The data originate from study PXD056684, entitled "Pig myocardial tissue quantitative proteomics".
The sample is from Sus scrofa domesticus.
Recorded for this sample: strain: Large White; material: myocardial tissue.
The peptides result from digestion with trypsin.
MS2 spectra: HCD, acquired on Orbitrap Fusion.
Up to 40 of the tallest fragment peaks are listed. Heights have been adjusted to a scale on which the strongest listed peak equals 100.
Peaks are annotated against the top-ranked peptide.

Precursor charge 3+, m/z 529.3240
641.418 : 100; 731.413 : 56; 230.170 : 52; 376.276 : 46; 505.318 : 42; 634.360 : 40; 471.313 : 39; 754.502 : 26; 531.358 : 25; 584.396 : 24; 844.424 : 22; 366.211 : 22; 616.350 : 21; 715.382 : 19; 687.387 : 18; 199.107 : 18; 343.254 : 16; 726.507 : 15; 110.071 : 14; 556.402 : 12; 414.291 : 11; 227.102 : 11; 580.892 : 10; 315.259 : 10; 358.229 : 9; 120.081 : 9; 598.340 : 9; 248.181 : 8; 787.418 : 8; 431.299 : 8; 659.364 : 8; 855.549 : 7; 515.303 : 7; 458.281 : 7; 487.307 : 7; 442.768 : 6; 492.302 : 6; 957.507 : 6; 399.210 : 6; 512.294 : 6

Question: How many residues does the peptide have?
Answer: 11 residues.

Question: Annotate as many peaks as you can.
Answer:
376.276: y1
505.318: y2
634.360: y3
731.413: y4
366.211: y4++
343.254: b1
414.291: b2
471.313: b3
584.396: b4
641.418: b5
754.502: b6
855.549: b7
487.307: y2-H2O
616.350: y3-H2O
315.259: a1
556.402: a4
726.507: a6
199.107: int(TP)
227.102: int(PE)
230.170: intact tag

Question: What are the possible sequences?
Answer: [+229.1629]-IAGLGLTPEEK[+229.1629] [very strong, 99%]

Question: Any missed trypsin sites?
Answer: No, none.

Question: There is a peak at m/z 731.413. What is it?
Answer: That's y4 at m/z 731.413, in other words the last 4 residues (PEEK), charge 1+.

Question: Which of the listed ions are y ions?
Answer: y1, y2, y3 and y4.

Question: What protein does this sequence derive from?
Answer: Apoptosis-inducing factor 1, mitochondrial (AIFM1, A0A0B8RTX7), residues 99 to 109.